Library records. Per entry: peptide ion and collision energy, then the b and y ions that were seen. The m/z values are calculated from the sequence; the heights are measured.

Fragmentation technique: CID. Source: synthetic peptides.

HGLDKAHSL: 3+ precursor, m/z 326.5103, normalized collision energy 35
	98.047 : 1 (b2²⁺)
	110.071 : 14 (imm H)
	132.102 : 10 (y1)
	195.088 : 9 (b2)
	212.103 : 1 (b4²⁺)
	214.119 : 1 (y4²⁺)
	219.134 : 25 (y2)
	278.166 : 27 (y5²⁺)
	308.172 : 32 (b3)
	311.669 : 50 (b6²⁺)
	335.680 : 1 (y6²⁺)
	356.193 : 3 (y3)
	380.198 : 70 (b7²⁺)
	392.222 : 4 (y7²⁺)
	420.732 : 17 (y8²⁺)
	423.714 : 100 (b8²⁺)
	427.230 : 14 (y4)
	551.294 : 1 (b5)
	555.325 : 1 (y5)
	622.331 : 5 (b6)
	670.352 : 1 (y6)

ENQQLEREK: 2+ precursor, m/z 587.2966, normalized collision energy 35
	244.093 : 7 (b2)
	276.155 : 10 (y2)
	281.153 : 1 (y4²⁺)
	372.151 : 9 (b3)
	401.725 : 5 (y6²⁺)
	432.257 : 60 (y3)
	449.723 : 1 (b7²⁺)
	465.754 : 19 (y7²⁺)
	500.210 : 12 (b4)
	522.775 : 100 (y8²⁺)
	561.299 : 71 (y4)
	613.294 : 6 (b5)
	674.383 : 59 (y5)
	742.337 : 26 (b6)
	802.442 : 21 (y6)
	898.438 : 11 (b7)
	930.500 : 10 (y7)
	1027.480 : 41 (b8)
	1044.543 : 3 (y8)

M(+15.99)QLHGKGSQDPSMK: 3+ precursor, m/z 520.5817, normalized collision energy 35
	147.113 : 1 (y1)
	183.096 : 1 (y3²⁺)
	231.623 : 1 (y4²⁺)
	276.101 : 5 (b2)
	278.153 : 2 (y2)
	289.136 : 1 (y5²⁺)
	292.136 : 1 (b5²⁺)
	353.165 : 1 (y6²⁺)
	356.184 : 2 (b6²⁺)
	365.185 : 1 (y3)
	384.695 : 2 (b7²⁺)
	389.185 : 8 (b3)
	396.681 : 1 (y7²⁺)
	425.192 : 1 (y8²⁺)
	428.211 : 3 (b8²⁺)
	462.238 : 100 (y4)
	489.240 : 4 (y9²⁺)
	492.240 : 4 (b9²⁺)
	526.244 : 3 (b4)
	549.753 : 83 (b10²⁺)
	577.265 : 5 (y5)
	583.266 : 1 (b5)
	586.280 : 17 (y11²⁺)
	641.796 : 5 (b12²⁺)
	642.822 : 20 (y12²⁺)
	705.324 : 2 (y6)
	706.851 : 4 (y13²⁺)
	707.316 : 11 (b13²⁺)
	711.361 : 4 (b6)
	768.382 : 1 (b7)
	792.356 : 1 (y7)
	849.377 : 6 (y8)
	855.414 : 1 (b8)
	977.472 : 1 (y9)
	983.473 : 1 (b9)
	1034.494 : 1 (y10)
	1098.500 : 1 (b10)

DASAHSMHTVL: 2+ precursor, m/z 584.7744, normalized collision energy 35
	187.071 : 1 (b2)
	231.170 : 5 (y2)
	274.103 : 2 (b3)
	285.119 : 1 (b6²⁺)
	300.662 : 1 (y5²⁺)
	332.218 : 2 (y3)
	344.178 : 2 (y6²⁺)
	345.140 : 1 (b4)
	412.708 : 6 (y7²⁺)
	419.169 : 12 (b8²⁺)
	448.226 : 25 (y8²⁺)
	469.693 : 100 (b9²⁺)
	482.199 : 13 (b5)
	491.742 : 9 (y9²⁺)
	519.227 : 95 (b10²⁺)
	527.261 : 26 (y10²⁺)
	569.231 : 4 (b6)
	600.317 : 2 (y5)
	687.349 : 8 (y6)
	700.272 : 5 (b7)
	824.408 : 12 (y7)
	837.331 : 17 (b8)
	895.445 : 3 (y8)
	938.378 : 11 (b9)
	982.477 : 2 (y9)
	1037.447 : 2 (b10)
	1053.515 : 1 (y10)

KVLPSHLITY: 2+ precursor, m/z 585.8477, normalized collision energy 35
	182.081 : 6 (y1)
	228.171 : 3 (b2)
	263.173 : 1 (b5²⁺)
	283.129 : 45 (y2)
	323.682 : 11 (y5²⁺)
	331.703 : 7 (b6²⁺)
	341.255 : 24 (b3)
	367.198 : 2 (y6²⁺)
	388.245 : 18 (b7²⁺)
	396.213 : 4 (y3)
	415.724 : 1 (y7²⁺)
	438.307 : 1 (b4)
	444.787 : 27 (b8²⁺)
	472.266 : 3 (y8²⁺)
	495.311 : 100 (b9²⁺)
	509.297 : 2 (y4)
	521.800 : 1 (y9²⁺)
	525.340 : 3 (b5)
	646.356 : 4 (y5)
	662.398 : 15 (b6)
	733.388 : 3 (y6)
	775.482 : 28 (b7)
	830.441 : 68 (y7)
	888.567 : 92 (b8)
	943.525 : 22 (y8)
	989.614 : 6 (b9)
	1042.593 : 14 (y9)

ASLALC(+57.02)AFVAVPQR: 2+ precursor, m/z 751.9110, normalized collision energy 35
	272.160 : 1 (b3)
	303.178 : 1 (y2)
	343.198 : 1 (b4)
	400.230 : 100 (y3)
	456.282 : 2 (b5)
	499.299 : 82 (y4)
	524.274 : 1 (y9²⁺)
	570.336 : 24 (y5)
	580.816 : 1 (y10²⁺)
	616.312 : 3 (b6)
	616.334 : 3 (y11²⁺)
	669.404 : 11 (y6)
	672.876 : 1 (y12²⁺)
	687.349 : 3 (b7)
	716.392 : 1 (y13²⁺)
	816.473 : 10 (y7)
	834.418 : 4 (b8)
	887.510 : 5 (y8)
	933.486 : 14 (b9)
	1004.523 : 57 (b10)
	1047.540 : 8 (y9)
	1103.592 : 77 (b11)
	1160.625 : 2 (y10)
	1200.645 : 1 (b12)
	1231.662 : 1 (y11)
	1328.703 : 2 (b13)
	1344.746 : 1 (y12)

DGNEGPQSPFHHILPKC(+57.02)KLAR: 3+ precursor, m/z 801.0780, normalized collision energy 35
	244.171 : 1 (y4²⁺)
	246.156 : 1 (y2)
	287.099 : 2 (b3)
	324.187 : 1 (y5²⁺)
	359.240 : 1 (y3)
	388.234 : 2 (y6²⁺)
	416.141 : 5 (b4)
	436.760 : 10 (y7²⁺)
	473.163 : 1 (b5)
	487.335 : 2 (y4)
	493.302 : 5 (y8²⁺)
	549.844 : 4 (y9²⁺)
	570.215 : 2 (b6)
	618.374 : 10 (y10²⁺)
	647.366 : 8 (y5)
	652.276 : 5 (b12²⁺)
	686.903 : 8 (y11²⁺)
	698.274 : 3 (b7)
	708.818 : 9 (b13²⁺)
	760.438 : 6 (y12²⁺)
	765.360 : 31 (b14²⁺)
	775.461 : 6 (y6)
	785.306 : 5 (b8)
	808.964 : 22 (y13²⁺)
	813.887 : 1 (b15²⁺)
	852.480 : 43 (y14²⁺)
	872.513 : 38 (y7)
	877.934 : 2 (b16²⁺)
	882.359 : 1 (b9)
	957.949 : 1 (b17²⁺)
	965.036 : 72 (y16²⁺)
	985.598 : 21 (y8)
	993.546 : 100 (y17²⁺)
	1021.997 : 2 (b18²⁺)
	1029.427 : 1 (b10)
	1058.068 : 11 (y18²⁺)
	1078.539 : 2 (b19²⁺)
	1098.682 : 7 (y9)
	1114.057 : 3 (b20²⁺)
	1115.089 : 6 (y19²⁺)
	1143.600 : 1 (y20²⁺)
	1166.486 : 2 (b11)
	1235.740 : 3 (y10)
	1303.545 : 1 (b12)
	1372.799 : 1 (y11)
	1416.629 : 2 (b13)
	1519.868 : 1 (y12)
	1529.713 : 2 (b14)
	1616.921 : 1 (y13)
	1754.861 : 1 (b16)

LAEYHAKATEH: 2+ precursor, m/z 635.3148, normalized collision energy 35
	185.128 : 4 (b2)
	285.119 : 6 (y2)
	293.153 : 3 (y5²⁺)
	307.650 : 1 (b5²⁺)
	314.171 : 15 (b3)
	328.672 : 2 (y6²⁺)
	343.169 : 1 (b6²⁺)
	386.167 : 12 (y3)
	397.201 : 14 (y7²⁺)
	407.216 : 1 (b7²⁺)
	442.735 : 1 (b8²⁺)
	457.204 : 26 (y4)
	477.234 : 8 (b4)
	478.733 : 58 (y8²⁺)
	493.259 : 2 (b9²⁺)
	543.254 : 53 (y9²⁺)
	557.780 : 9 (b10²⁺)
	578.773 : 37 (y10²⁺)
	585.299 : 36 (y5)
	614.293 : 39 (b5)
	656.336 : 68 (y6)
	685.330 : 38 (b6)
	793.395 : 73 (y7)
	813.425 : 23 (b7)
	884.462 : 17 (b8)
	956.458 : 27 (y8)
	985.510 : 14 (b9)
	1085.501 : 10 (y9)
	1114.553 : 100 (b10)
	1156.538 : 1 (y10)

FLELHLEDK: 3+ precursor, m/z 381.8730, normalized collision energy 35
	147.113 : 3 (y1)
	196.095 : 1 (y3²⁺)
	252.637 : 1 (y4²⁺)
	261.160 : 19 (b2)
	262.140 : 15 (y2)
	321.166 : 10 (y5²⁺)
	390.202 : 1 (b3)
	391.182 : 2 (y3)
	441.740 : 1 (b7²⁺)
	442.230 : 100 (y7²⁺)
	498.772 : 51 (y8²⁺)
	499.253 : 36 (b8²⁺)
	503.286 : 1 (b4)
	504.266 : 10 (y4)
	640.345 : 1 (b5)
	641.325 : 4 (y5)
	753.429 : 1 (b6)
	754.409 : 2 (y6)
	882.472 : 1 (b7)
	883.452 : 1 (y7)

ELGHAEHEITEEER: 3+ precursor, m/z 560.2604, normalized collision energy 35
	175.119 : 14 (y1)
	217.106 : 1 (y3²⁺)
	219.111 : 1 (b4²⁺)
	243.134 : 3 (b2)
	254.629 : 1 (b5²⁺)
	281.627 : 1 (y4²⁺)
	300.155 : 1 (b3)
	304.162 : 15 (y2)
	319.151 : 1 (b6²⁺)
	332.151 : 8 (y5²⁺)
	387.680 : 9 (b7²⁺)
	388.693 : 4 (y6²⁺)
	433.204 : 19 (y3)
	437.214 : 3 (b4)
	452.201 : 30 (b8²⁺)
	453.214 : 6 (y7²⁺)
	508.251 : 3 (b5)
	508.743 : 29 (b9²⁺)
	521.744 : 8 (y8²⁺)
	562.247 : 7 (y4)
	586.265 : 8 (y9²⁺)
	621.784 : 34 (y10²⁺)
	623.789 : 7 (b11²⁺)
	637.294 : 1 (b6)
	663.294 : 100 (y5)
	688.310 : 10 (b12²⁺)
	690.313 : 9 (y11²⁺)
	718.824 : 66 (y12²⁺)
	752.831 : 13 (b13²⁺)
	774.353 : 7 (b7)
	775.366 : 7 (y13²⁺)
	776.378 : 42 (y6)
	903.396 : 3 (b8)
	905.421 : 12 (y7)
	1016.480 : 1 (b9)
	1042.480 : 1 (y8)
	1117.527 : 1 (b10)
	1171.523 : 1 (y9)
	1242.560 : 1 (y10)
	1246.570 : 1 (b11)

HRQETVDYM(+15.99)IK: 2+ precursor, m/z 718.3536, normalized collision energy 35
	260.197 : 4 (y2)
	294.167 : 3 (b2)
	343.165 : 2 (y5²⁺)
	376.196 : 1 (b6²⁺)
	407.232 : 3 (y3)
	422.226 : 1 (b3)
	433.709 : 4 (b7²⁺)
	443.223 : 2 (y7²⁺)
	515.241 : 11 (b8²⁺)
	551.268 : 12 (b4)
	570.296 : 59 (y4)
	588.759 : 54 (b9²⁺)
	645.301 : 22 (b10²⁺)
	649.824 : 4 (y10²⁺)
	652.316 : 2 (b5)
	685.323 : 12 (y5)
	751.385 : 8 (b6)
	784.391 : 1 (y6)
	866.411 : 100 (b7)
	885.439 : 7 (y7)
	1014.481 : 1 (y8)
	1029.475 : 8 (b8)
	1142.540 : 5 (y9)
	1176.510 : 8 (b9)
	1289.594 : 4 (b10)
	1298.641 : 1 (y10)

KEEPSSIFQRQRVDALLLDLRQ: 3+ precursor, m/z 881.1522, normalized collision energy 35
	258.145 : 1 (b2)
	266.148 : 1 (y4²⁺)
	286.140 : 1 (b5²⁺)
	303.178 : 1 (y2)
	379.232 : 1 (y6²⁺)
	386.198 : 1 (b7²⁺)
	387.187 : 1 (b3)
	416.262 : 20 (y3)
	471.293 : 1 (y8²⁺)
	484.240 : 1 (b4)
	523.761 : 1 (b9²⁺)
	531.289 : 1 (y4)
	571.272 : 1 (b5)
	578.340 : 1 (y10²⁺)
	644.373 : 1 (y5)
	656.391 : 1 (y11²⁺)
	658.304 : 2 (b6)
	665.841 : 1 (b11²⁺)
	720.420 : 1 (y12²⁺)
	743.892 : 1 (b12²⁺)
	757.457 : 1 (y6)
	771.388 : 1 (b7)
	793.426 : 1 (b13²⁺)
	798.471 : 1 (y13²⁺)
	850.939 : 22 (b14²⁺)
	862.500 : 1 (y14²⁺)
	870.541 : 1 (y7)
	886.458 : 1 (b15²⁺)
	918.457 : 1 (b8)
	936.034 : 1 (y15²⁺)
	941.578 : 9 (y8)
	992.576 : 1 (y16²⁺)
	999.542 : 1 (b17²⁺)
	1036.092 : 1 (y17²⁺)
	1046.515 : 1 (b9)
	1056.084 : 2 (b18²⁺)
	1056.605 : 2 (y9)
	1079.608 : 1 (y18²⁺)
	1113.598 : 100 (b19²⁺)
	1128.135 : 1 (y19²⁺)
	1155.673 : 1 (y10)
	1170.140 : 1 (b20²⁺)
	1192.656 : 1 (y20²⁺)
	1202.616 : 1 (b10)
	1248.190 : 3 (b21²⁺)
	1257.177 : 1 (y21²⁺)
	1311.774 : 1 (y11)
	1330.675 : 1 (b11)
	1439.833 : 1 (y12)
	1486.776 : 1 (b12)
	1595.934 : 1 (y13)
	1700.871 : 1 (b14)